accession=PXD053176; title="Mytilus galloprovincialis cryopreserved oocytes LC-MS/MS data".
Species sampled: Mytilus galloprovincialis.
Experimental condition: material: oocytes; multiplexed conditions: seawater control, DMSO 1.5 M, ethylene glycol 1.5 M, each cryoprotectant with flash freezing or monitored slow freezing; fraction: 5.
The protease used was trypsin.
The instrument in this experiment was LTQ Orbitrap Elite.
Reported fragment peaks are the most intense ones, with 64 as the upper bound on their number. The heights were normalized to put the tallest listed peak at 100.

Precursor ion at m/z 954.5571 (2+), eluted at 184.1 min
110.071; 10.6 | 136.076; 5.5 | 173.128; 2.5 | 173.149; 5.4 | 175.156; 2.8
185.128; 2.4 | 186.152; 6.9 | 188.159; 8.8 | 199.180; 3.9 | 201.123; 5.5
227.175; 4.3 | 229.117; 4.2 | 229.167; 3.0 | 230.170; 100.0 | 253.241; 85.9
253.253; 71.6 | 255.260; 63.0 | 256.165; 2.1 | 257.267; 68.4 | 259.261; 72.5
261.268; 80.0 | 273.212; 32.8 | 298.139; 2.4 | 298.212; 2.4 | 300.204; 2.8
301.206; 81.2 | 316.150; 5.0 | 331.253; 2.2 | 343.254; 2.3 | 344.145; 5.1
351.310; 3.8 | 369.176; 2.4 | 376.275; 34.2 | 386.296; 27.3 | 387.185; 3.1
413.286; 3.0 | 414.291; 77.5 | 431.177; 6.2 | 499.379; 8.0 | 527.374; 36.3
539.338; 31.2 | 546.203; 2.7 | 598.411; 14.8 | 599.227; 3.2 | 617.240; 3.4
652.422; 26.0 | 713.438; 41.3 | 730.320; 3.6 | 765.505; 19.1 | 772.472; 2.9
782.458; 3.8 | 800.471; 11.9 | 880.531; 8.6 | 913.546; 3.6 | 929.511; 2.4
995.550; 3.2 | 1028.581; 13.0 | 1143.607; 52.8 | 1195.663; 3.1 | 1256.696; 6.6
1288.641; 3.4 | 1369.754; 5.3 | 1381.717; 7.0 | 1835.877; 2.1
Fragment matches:
  376.275 y1+
  539.338 y2+
  652.422 y3+
  765.505 y4+
  880.531 y5+
  995.550 y6+
  1195.663 y8+
  301.206 b1+
  414.291 b2+
  527.374 b3+
  598.411 b4+
  713.438 b5+
  800.471 b6+
  913.546 b7+
  1028.581 b8+
  1143.607 b9+
  1256.696 b10+
  782.458 b6-H2O+
  273.212 a1+
  386.296 a2+
  499.379 a3+
  772.472 a6+
  173.128 int(SL-CO)
  185.128 int(IA)
  199.180 int(LI-CO)
  201.123 int(SL)
  227.175 int(LI)
  229.117 int(LD)
  298.139 int(DSL-H2O)
  298.212 int(LIA)
  316.150 int(DSL)
  344.145 int(LDD)
  387.185 int(IADS)
  431.177 int(DSLD)
  136.076 imm. Y
  230.170 cleaved tag
What it could be:
1) (tmt)-ALIADSLDDILYK(tmt) (0.99)
Modified residues: a TMT 6/10/11-plex tag on the N-terminus and a TMT 6/10/11-plex tag on K13
Formula: C82[13C]8H148N16[15N]2O26
Theoretical neutral mass: 1907.1021 Da
Precursor mass error: -1.3 ppm
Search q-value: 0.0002
Protein: Carbonic anhydrase (MGAL_10B018959, A0A8B6E4W4)
Protein positions: 227-239
Organism: Mytilus galloprovincialis
Measured neutral mass: 1907.100 Da